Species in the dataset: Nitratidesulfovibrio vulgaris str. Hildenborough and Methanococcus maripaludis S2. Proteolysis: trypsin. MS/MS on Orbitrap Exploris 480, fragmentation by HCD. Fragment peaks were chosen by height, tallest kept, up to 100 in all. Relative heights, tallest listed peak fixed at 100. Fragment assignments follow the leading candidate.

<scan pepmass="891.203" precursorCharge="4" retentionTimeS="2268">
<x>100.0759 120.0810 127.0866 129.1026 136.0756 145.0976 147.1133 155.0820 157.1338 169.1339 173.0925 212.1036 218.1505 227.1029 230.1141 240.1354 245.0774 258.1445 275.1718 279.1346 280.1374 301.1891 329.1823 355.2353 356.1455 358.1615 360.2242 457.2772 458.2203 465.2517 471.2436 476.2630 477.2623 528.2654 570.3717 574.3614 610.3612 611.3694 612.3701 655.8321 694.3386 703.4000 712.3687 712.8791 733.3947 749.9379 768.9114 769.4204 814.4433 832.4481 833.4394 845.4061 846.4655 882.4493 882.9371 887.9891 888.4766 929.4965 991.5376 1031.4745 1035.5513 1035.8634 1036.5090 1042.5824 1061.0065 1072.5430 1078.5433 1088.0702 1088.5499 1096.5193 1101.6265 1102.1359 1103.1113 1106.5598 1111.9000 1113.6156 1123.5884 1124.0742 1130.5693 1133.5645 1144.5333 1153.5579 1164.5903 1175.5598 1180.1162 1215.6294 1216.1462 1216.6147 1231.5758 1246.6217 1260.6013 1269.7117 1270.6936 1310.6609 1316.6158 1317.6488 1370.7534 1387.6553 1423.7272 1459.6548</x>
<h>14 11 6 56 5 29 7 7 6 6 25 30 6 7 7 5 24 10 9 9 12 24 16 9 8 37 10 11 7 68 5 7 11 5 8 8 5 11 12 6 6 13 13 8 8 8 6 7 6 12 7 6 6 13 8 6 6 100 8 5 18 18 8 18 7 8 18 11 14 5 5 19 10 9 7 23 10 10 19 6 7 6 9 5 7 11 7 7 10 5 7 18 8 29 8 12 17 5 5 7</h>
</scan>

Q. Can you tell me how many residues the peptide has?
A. Residue count: 34.

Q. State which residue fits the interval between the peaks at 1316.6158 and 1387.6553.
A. For a gap of 71.0395, the match is alanine (A), with residue mass 71.0371.

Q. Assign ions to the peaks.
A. y1+ = 147.1133; y2+ = 218.1505; y3++ = 145.0976; y4+ = 360.2242; y6+ = 574.3614; y7+ = 703.4000; y8+ = 832.4481; y9+ = 929.4965; y9++ = 465.2517; y10+ = 1042.5824; y11+ = 1113.6156; y13+ = 1269.7117; y14+ = 1370.7534; y15++ = 749.9379; y16++ = 814.4433; y17++ = 887.9891; y21++ = 1088.0702; y22++ = 1123.5884; y23++ = 1180.1162; y24++ = 1215.6294; y30+++ = 1078.5433; y32+++ = 1130.5693; b2+ = 173.0925; b3+ = 230.1141; b4+ = 329.1823; b5+ = 458.2203; b12+ = 1316.6158; b13+ = 1387.6553; b13++ = 694.3386; b20++ = 1096.5193; b22++ = 1175.5598; b24++ = 1260.6013; y1-H2O+ = 129.1026; b2-H2O+ = 155.0820; b3-H2O+ = 212.1036; a4+ = 301.1891; internal PE = 227.1029; internal EK-H2O = 240.1354; internal DE = 245.0774; internal EK = 258.1445; internal PEE = 356.1455; immonium F = 120.0810

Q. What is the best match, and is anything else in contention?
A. ATGVEFEFNHALAGDEVFEKTGVALPEETIAAAK
Conf.: 0.99

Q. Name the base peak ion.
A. m/z 929.4965 is y9+: the last 9 residues (PEETIAAAK), charge 1+.